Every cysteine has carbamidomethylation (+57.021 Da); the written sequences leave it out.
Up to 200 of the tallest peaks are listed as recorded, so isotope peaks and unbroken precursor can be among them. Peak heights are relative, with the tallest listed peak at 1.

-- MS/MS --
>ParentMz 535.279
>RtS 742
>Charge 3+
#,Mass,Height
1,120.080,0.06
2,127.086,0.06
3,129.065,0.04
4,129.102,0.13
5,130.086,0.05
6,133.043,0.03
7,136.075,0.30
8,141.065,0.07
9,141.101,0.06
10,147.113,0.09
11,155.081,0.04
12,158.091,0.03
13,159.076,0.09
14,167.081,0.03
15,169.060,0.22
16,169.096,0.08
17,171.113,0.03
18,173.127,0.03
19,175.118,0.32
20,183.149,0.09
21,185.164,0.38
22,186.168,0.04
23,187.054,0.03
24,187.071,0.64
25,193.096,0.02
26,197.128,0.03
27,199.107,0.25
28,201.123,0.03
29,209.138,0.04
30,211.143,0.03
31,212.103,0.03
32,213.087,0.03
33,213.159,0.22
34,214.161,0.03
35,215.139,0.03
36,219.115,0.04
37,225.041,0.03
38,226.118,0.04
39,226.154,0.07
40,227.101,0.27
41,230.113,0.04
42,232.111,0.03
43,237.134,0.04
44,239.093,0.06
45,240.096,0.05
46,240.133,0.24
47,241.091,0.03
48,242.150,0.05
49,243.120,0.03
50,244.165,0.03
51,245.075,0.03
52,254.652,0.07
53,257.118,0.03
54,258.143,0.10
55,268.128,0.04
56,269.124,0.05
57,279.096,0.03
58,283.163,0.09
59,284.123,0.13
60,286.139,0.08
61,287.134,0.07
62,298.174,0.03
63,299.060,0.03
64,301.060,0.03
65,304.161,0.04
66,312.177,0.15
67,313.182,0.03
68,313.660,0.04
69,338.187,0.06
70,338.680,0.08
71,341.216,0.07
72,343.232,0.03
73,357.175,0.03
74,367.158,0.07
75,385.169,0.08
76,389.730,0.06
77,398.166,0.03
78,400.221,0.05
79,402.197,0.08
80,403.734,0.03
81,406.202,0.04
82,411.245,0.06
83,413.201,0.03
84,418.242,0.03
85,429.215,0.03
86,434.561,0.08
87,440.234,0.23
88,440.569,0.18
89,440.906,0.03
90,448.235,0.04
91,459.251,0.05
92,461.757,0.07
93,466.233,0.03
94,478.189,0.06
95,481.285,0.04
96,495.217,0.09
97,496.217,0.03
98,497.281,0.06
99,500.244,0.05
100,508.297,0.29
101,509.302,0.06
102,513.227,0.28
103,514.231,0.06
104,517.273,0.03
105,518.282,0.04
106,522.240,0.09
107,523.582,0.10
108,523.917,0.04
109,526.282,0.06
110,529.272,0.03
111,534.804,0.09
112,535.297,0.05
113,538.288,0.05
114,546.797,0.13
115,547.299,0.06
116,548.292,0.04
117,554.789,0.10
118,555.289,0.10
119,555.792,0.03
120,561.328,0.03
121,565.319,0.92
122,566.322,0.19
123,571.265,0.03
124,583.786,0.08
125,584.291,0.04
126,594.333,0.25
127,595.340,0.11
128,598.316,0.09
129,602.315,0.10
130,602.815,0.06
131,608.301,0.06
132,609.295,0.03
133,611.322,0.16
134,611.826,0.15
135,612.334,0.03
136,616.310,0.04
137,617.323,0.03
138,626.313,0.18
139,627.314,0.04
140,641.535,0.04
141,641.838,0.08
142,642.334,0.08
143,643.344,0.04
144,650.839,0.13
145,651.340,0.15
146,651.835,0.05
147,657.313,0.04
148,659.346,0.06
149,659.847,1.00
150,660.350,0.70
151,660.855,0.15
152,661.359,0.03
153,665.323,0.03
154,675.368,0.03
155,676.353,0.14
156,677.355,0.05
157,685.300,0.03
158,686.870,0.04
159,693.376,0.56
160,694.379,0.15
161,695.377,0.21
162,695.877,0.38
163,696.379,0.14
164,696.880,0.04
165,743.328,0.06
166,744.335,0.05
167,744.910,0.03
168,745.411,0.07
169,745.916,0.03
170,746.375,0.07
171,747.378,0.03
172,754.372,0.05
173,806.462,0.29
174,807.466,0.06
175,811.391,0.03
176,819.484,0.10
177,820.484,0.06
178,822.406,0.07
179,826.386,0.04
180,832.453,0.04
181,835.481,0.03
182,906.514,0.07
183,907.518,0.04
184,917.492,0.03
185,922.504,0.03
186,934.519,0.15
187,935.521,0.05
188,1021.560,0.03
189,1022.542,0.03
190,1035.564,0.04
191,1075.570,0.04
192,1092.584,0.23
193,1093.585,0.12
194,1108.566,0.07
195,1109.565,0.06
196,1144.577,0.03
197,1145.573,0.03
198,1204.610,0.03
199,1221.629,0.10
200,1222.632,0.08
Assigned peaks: y1 at 175.118; y2 at 312.177; y3 at 411.245; y4 at 508.297; y4++ at 254.652; y5 at 565.319; y5++ at 283.163; y6 at 693.376; y7 at 806.462; y7++ at 403.734; y8 at 934.519; y9 at 1035.564; y9++ at 518.282; y10 at 1092.584; y10++ at 546.797; y11 at 1221.629; y11++ at 611.322; y12++ at 659.847; y12+++ at 440.234; b2 at 187.071; b3 at 286.139; y1-NH3 at 158.091; y5-NH3 at 548.292; y6-NH3 at 676.353; y6-NH3++ at 338.680; y8-NH3 at 917.492; y8-NH3++ at 459.251; y10-NH3 at 1075.570; y10-NH3++ at 538.288; y11-NH3 at 1204.610; y11-H2O++ at 602.315; y12-H2O++ at 650.839; b2-H2O at 169.060; b3-H2O at 268.128; a2 at 159.076; a3 at 258.143; parent-H2O+++ at 529.272; internal GP-CO at 127.086; internal GP at 155.081; internal VP at 197.128; internal PE-CO at 199.107; internal VH-CO at 209.138; internal TQ-H2O at 212.103; internal PE at 227.101; internal TQ at 230.113; internal VH at 237.134; internal QL at 242.150; internal GTQ-H2O at 269.124; internal PEG at 284.123; internal GTQ at 287.134; internal PEGT at 385.169; internal PEGTQ at 513.227; internal PEGTQL at 626.313; y2 13C at 313.182; y12+++ 13C at 440.569; y12+++ 13C2 at 440.906; y4 13C at 509.302; internal PEGTQ 13C at 514.231; y10++ 13C at 547.299; y5 13C at 566.322; y11-H2O++ 13C at 602.815; y11++ 13C at 611.826; internal PEGTQL 13C at 627.314; y12-H2O++ 13C at 651.340; y12++ 13C at 660.350; y12++ 13C2 at 660.855; y12++ 13C3 at 661.359; y6-NH3 13C at 677.355; y6 13C at 694.379; y7 13C at 807.466; y8 13C at 935.521; y10 13C at 1093.585; y11 13C at 1222.632
Likeliest peptide: EGVPEGTQLQGPVHR, high, 99%
Formula: C68H110N22O23
Monoisotopic mass: 1602.8114 Da
Share of listed intensity explained: 58%
Measured neutral mass: 1602.815 Da
Residues whose order the peaks leave open: E1-G2
Probably co-isolated: IVAPISDSPKPPPQR, 3+, precursor 534.64. Ions: b2 at 213.159; y4 at 497.281; y5 at 594.333; y7 at 819.484; y8 at 906.514; y10 at 1108.566

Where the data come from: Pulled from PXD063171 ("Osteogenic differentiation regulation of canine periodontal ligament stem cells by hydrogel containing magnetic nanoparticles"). The analysed material came from Canis lupus lupus. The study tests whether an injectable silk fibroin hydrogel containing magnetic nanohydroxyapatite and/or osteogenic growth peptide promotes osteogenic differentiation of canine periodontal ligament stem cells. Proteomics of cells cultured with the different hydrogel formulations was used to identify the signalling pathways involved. The sample: material: periodontal ligament stem cells. Cleaved with trypsin. Data were collected on Q Exactive.